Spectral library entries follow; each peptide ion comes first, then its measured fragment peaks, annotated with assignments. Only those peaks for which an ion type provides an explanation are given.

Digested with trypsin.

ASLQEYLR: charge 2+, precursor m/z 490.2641
1. 131.0814 ... 23 "a2+"
2. 136.0757 ... 38 "immonium Y"
3. 141.0658 ... 6 "b2-H2O+"
4. 158.0919 ... 8 "y1-NH3+"
5. 159.0765 ... 26 "b2+"
6. 173.1286 ... 44 "int. SL-CO"
7. 175.1190 ... 61 "y1+"
8. 201.1239 ... 21 "int. SL"
9. 242.1499 ... 20 "int. LQ"
10. 254.1493 ... 19 "b3-H2O+"
11. 258.1083 ... 9 "int. QE"
12. 271.1761 ... 13 "y2-NH3+"
13. 288.2040 ... 20 "y2+"
14. 345.6815 ... 22 "y5-H2O++"
15. 421.1701 ... 7 "int. QEY"
16. 451.2669 ... 34 "y3+"
17. 562.2953 ... 9 "y4-H2O+"
18. 580.3093 ... 89 "y4+"
19. 690.3585 ... 13 "y5-H2O+"
20. 691.3414 ... 43 "y5-NH3+"
21. 708.3663 ... 100 "y5+"
22. 821.4492 ... 40 "y6+"
23. 908.4828 ... 14 "y7+"
Confidence: 99%